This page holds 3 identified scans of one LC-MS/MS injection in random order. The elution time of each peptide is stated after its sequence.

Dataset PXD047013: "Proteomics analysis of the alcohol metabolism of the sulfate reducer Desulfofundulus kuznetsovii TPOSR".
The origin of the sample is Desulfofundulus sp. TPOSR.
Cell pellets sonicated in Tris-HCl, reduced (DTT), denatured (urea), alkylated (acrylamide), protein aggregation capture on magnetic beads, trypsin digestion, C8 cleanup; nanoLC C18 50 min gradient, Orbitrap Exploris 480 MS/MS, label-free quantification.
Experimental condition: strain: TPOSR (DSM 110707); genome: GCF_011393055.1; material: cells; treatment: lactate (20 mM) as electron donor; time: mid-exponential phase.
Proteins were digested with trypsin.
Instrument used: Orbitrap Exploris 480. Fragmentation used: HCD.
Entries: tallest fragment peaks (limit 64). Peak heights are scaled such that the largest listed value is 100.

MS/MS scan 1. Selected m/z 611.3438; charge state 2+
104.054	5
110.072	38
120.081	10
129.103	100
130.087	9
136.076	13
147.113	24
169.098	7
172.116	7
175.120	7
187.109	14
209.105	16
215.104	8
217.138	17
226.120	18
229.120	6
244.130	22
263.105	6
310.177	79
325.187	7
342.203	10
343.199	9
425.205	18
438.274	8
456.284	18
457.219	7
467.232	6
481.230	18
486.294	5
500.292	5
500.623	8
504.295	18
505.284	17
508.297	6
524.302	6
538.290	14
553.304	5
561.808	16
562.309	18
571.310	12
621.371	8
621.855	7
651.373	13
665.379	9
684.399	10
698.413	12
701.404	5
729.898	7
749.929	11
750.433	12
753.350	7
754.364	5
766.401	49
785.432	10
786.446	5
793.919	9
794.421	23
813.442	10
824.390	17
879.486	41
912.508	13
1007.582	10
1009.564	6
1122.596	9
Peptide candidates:
#1 VDKIDIIDYK, probability 0.99
Marked peaks: 129.103 -> y1-H2O, 130.087 -> y1-NH3, 136.076 -> imm. Y, 147.113 -> y1, 187.109 -> a2, 215.104 -> b2, 229.120 -> int(ID), 244.130 -> int(DK), 310.177 -> y2, 325.187 -> b3-H2O, 342.203 -> int(IDI), 343.199 -> b3, 425.205 -> y3, 438.274 -> b4-H2O, 456.284 -> b4, 504.295 -> y8²⁺, 538.290 -> y4, 553.304 -> b5-H2O, 561.808 -> y9²⁺, 562.309 -> y9²⁺ M+1, 571.310 -> b5, 651.373 -> y5, 684.399 -> b6, 766.401 -> y6, 879.486 -> y7, 912.508 -> b8, 1007.582 -> y8
Retention time: 23.9 min

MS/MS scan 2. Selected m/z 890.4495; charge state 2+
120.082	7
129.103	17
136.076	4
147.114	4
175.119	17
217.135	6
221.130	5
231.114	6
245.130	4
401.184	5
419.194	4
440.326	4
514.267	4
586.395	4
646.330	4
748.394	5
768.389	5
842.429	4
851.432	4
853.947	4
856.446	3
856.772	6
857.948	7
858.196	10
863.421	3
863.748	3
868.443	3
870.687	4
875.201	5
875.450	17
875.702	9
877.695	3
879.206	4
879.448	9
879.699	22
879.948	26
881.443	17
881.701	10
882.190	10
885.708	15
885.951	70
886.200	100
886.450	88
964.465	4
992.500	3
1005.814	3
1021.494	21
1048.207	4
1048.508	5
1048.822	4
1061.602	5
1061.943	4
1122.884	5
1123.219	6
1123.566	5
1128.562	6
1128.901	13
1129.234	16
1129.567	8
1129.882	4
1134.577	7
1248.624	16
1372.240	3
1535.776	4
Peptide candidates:
#1 PFSSINLGTDTSEAGRK, probability 0.99
Marked peaks: 120.082 -> imm. F, 129.103 -> y1-H2O, 147.114 -> y1, 217.135 -> a2, 245.130 -> b2, 401.184 -> b4-H2O, 419.194 -> b4, 514.267 -> b5-H2O, 646.330 -> b6, 748.394 -> y7, 768.389 -> y15²⁺, 863.421 -> y8, 881.443 -> prec-H2O²⁺, 964.465 -> y9, 1021.494 -> y10, 1134.577 -> y11, 1248.624 -> y12, 1535.776 -> y15
Retention time: 26.9 min

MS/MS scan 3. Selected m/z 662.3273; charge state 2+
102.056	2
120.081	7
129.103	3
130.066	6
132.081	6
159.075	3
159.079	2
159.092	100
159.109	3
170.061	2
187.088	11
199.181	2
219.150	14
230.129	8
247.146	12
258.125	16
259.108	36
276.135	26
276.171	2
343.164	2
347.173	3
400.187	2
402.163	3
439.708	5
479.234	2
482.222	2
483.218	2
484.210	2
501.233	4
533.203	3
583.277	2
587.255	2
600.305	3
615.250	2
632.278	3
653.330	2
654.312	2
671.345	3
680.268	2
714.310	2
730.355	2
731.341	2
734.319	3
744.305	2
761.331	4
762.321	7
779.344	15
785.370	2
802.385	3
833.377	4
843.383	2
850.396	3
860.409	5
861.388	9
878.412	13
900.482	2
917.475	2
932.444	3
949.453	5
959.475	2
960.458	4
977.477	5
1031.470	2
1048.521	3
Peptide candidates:
#1 VFMTGNEVVAWA, probability 0.99
Marked peaks: 102.056 -> imm. E, 120.081 -> imm. F, 159.079 -> int(TG), 159.092 -> imm. W, 219.150 -> a2, 247.146 -> b2, 258.125 -> y2-H2O, 276.135 -> y2, 343.164 -> int(NEV), 347.173 -> y3, 400.187 -> int(GNEV), 402.163 -> int(TGNE), 479.234 -> b4, 761.331 -> b7-H2O, 762.321 -> b7-NH3, 779.344 -> b7, 860.409 -> b8-H2O, 861.388 -> b8-NH3, 878.412 -> b8, 959.475 -> b9-H2O, 960.458 -> b9-NH3, 977.477 -> b9, 1048.521 -> b10
Retention time: 43.2 min